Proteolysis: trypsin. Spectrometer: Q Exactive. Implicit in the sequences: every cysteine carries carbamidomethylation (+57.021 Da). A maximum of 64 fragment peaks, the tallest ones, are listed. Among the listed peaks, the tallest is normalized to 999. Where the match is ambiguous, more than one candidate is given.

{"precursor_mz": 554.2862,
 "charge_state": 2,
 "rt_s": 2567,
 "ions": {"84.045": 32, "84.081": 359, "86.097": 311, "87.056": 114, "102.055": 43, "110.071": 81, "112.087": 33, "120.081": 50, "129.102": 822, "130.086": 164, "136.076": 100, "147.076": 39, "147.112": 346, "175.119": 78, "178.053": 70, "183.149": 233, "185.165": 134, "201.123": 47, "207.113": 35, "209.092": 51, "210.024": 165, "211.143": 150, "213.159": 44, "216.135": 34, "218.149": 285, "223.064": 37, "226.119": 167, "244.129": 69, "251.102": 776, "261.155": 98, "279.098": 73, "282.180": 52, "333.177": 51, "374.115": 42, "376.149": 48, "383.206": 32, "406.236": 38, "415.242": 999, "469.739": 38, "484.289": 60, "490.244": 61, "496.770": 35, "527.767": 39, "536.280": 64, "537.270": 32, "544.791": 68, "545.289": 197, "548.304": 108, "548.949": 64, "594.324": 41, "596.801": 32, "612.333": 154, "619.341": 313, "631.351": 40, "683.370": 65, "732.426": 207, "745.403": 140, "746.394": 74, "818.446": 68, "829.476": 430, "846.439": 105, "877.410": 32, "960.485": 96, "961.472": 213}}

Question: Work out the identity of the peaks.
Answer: imm K-NH3 = 84.081, imm L/I = 86.097, y1-H2O = 129.102, y1-NH3 = 130.086, imm Y = 136.076, y1 = 147.112, internal PL-CO = 183.149, y2-NH3 = 201.123, internal PL = 211.143, internal SK = 216.135, y2 = 218.149, internal KD = 244.129, a2 = 251.102, b2 = 279.098, internal PLA = 282.180, y3 = 333.177, b3 = 376.149, y8-H2O++ = 406.236, y8++ = 415.242, y9++ = 496.770, y5 = 548.304, internal PLASKD = 612.333, y6 = 619.341, y7 = 732.426, y8 = 829.476, b9 = 961.472

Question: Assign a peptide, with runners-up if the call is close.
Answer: DYPLASKDAK
Probability: 0.99

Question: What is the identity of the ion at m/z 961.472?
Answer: The m/z 961.472 peak is b9, meaning the first 9 residues (DYPLASKDA), charge 1+.

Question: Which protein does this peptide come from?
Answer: Inosine-5'-monophosphate dehydrogenase 2 (IMPDH2, P12268, Homo sapiens), residues 232 to 241 (shared; other genes: 1).

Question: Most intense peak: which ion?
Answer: You are looking at y8++ at m/z 415.242, which corresponds to the last 8 residues (PLASKDAK), charge 2+.

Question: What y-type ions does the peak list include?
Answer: y1, y2, y3, y5, y6, y7, y8 and y9.